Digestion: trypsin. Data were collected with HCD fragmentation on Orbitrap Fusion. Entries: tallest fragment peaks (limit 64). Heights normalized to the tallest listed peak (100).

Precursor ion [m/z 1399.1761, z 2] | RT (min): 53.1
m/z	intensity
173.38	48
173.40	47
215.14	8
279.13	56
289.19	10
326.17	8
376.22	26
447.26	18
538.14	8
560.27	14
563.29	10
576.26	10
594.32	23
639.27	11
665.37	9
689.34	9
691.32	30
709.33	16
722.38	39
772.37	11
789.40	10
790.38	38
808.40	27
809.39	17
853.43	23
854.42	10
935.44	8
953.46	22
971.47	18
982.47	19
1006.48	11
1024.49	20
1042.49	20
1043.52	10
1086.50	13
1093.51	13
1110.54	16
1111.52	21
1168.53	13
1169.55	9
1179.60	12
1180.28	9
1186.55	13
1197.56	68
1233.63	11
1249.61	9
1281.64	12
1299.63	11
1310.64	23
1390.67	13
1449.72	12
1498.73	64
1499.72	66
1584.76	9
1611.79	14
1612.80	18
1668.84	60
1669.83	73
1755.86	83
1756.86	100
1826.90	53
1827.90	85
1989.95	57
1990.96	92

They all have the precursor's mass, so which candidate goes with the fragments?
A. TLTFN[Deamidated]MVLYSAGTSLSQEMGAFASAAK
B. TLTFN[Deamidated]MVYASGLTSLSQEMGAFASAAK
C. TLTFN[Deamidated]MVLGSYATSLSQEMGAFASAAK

Choice B, TLTFN[Deamidated]MVYASGLTSLSQEMGAFASAAK. Ion types: b and y; matched: 17 for A, 23 for B and 17 for C.

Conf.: 95%
Ions assigned: 215.14: b2, 289.19: y3, 376.22: y4, 447.26: y5, 560.27: b5-H2O, 594.32: y6, 665.37: y7, 691.32: b6-H2O, 709.33: b6, 722.38: y8, 790.38: b7-H2O, 808.40: b7, 853.43: y9, 953.46: b8-H2O, 971.47: b8, 982.47: y10, 1024.49: b9-H2O, 1042.49: b9, 1093.51: y11-NH3, 1110.54: y11, 1111.52: b10-H2O, 1168.53: b11-H2O, 1186.55: b11, 1197.56: y12, 1299.63: b12, 1310.64: y13, 1390.67: precursor-NH3^2+, 1498.73: y15, 1499.72: y15 isotope, 1668.84: y17, 1669.83: b16-H2O, 1755.86: y18, 1756.86: y18 isotope, 1826.90: y19, 1827.90: y19 isotope, 1989.95: y20, 1990.96: y20 isotope